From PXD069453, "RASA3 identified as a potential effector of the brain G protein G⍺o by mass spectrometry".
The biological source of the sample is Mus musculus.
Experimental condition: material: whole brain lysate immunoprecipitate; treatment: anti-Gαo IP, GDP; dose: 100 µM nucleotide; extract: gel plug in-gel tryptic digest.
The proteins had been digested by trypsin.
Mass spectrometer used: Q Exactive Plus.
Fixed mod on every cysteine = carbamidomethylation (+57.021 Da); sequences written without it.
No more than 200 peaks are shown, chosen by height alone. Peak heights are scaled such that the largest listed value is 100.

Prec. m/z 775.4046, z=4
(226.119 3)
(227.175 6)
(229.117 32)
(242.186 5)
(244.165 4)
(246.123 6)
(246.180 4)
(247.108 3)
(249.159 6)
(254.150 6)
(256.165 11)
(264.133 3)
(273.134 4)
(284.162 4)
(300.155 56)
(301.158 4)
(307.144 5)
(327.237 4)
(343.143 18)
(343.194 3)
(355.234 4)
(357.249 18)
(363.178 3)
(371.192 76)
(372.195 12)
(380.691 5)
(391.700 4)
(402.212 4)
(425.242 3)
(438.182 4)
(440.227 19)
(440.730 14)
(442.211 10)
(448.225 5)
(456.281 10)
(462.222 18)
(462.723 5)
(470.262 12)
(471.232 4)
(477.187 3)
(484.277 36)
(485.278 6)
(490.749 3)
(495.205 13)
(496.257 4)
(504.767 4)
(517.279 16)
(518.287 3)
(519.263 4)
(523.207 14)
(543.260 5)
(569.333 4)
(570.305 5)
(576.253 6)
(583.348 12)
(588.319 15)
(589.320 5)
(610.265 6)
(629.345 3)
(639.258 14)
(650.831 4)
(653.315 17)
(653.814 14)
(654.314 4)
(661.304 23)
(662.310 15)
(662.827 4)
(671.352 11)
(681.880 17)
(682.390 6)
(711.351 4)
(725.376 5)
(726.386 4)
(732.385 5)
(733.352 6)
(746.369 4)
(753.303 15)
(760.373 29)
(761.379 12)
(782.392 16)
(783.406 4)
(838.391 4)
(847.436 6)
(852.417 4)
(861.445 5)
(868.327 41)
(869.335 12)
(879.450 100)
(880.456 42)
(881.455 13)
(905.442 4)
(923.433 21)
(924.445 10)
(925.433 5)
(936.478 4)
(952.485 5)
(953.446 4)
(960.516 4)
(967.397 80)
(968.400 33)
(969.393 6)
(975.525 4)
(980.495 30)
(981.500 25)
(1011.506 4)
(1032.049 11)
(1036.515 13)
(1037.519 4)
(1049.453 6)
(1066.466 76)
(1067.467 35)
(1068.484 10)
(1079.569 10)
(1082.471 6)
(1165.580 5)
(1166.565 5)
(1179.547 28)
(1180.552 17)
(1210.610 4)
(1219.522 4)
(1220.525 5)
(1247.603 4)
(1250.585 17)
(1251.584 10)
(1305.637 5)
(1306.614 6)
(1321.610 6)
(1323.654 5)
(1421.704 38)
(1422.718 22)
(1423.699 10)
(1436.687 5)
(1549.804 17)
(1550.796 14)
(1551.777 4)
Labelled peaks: 242.186 y2-H2O, 244.165 a3, 254.150 b3-H2O, 300.155 int LEG, 301.158 int LEG+i, 343.143 int PNM, 357.249 y3, 363.178 int PGHA, 380.691 b7(2+), 391.700 y7(2+), 440.227 y8(2+), 440.730 y8(2+)+i, 442.211 int PNMV, 462.222 b8(2+), 462.723 b8(2+)+i, 477.187 int SDHH, 490.749 y9(2+), 517.279 y4, 518.287 y4+i, 523.207 int PGHAC, 543.260 int PNMVT, 588.319 y5, 589.320 y5+i, 653.315 b12-H2O(2+), 653.814 b12-H2O(2+)+i, 654.314 b12-H2O(2+)+2i, 661.304 b6, 662.310 b6+i, 662.827 y12(2+), 711.351 y13(2+), 725.376 y6, 760.373 b7, 761.379 b7+i, 782.392 y7, 861.445 b24(3+), 879.450 y8, 880.456 y8+i, 881.455 y8+2i, 905.442 b8-H2O, 923.433 b8, 936.478 b17-NH3(2+), 980.495 y9, 981.500 y9+i, 1032.049 y19(2+), 1036.515 b9, 1037.519 b9+i, 1079.569 y10, 1165.580 b10, 1210.610 y11, 1305.637 b12-H2O, 1306.614 y12-H2O, 1323.654 b12, 1421.704 y13, 1422.718 y13+i, 1549.804 b14, 1550.796 b14+i
Candidate sequences:
  ALSDHHVYLEGTLLKPNMVTPGHACPIK (prob. 99%)
Modifications: only the fixed ones | Molecular formula: C138H220N38O39S2 | Mass error: +1.7 ppm | Share of listed intensity explained: 47% | Protein's organism: Mus musculus | Precursor neutral mass: 3097.589 Da | Order not shown by the fragments: A1-H6, G11-T12, P26-K28